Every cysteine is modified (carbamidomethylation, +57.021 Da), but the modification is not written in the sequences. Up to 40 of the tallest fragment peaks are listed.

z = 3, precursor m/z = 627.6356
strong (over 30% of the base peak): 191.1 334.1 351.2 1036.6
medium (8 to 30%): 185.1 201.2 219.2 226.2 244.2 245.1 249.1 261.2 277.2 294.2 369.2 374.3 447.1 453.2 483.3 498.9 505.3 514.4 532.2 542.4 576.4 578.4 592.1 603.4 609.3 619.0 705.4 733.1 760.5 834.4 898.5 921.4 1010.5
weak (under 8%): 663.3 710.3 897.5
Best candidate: PSPANTASPCTSNINPPR
Confidence in the match: 0.90
PTMs: only the fixed ones
Molecular formula: C77H125N25O28S
Share of listed intensity explained: 16%
Cleavages seen: 5 of 17
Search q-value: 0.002
From protein: La-related protein 4 (Larp4, Q8BWW4)
Position in protein: 585-602
Observed mass: 1879.885 Da
Peaks accounted for:
mz,ion
369.2,y3+
483.3,y4+
710.3,y6+
898.5,y8+
185.1,b2+
351.2,y3-H2O+
578.4,y10++ or y5-H2O+

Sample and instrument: The sample material stems from Mus musculus. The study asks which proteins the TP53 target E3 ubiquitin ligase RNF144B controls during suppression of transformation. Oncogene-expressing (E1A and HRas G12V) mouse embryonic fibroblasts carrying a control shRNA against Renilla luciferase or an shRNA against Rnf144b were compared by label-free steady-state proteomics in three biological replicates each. Recorded for this sample: material: oncogene-expressing (E1A, HRas G12V) mouse embryonic fibroblasts; genotype: control shRNA (Renilla); medium: DMEM with 10% FBS. Digest: trypsin. Instrument: Orbitrap Eclipse; fragmentation: HCD. Fragment m/z values are accurate only to about 0.5.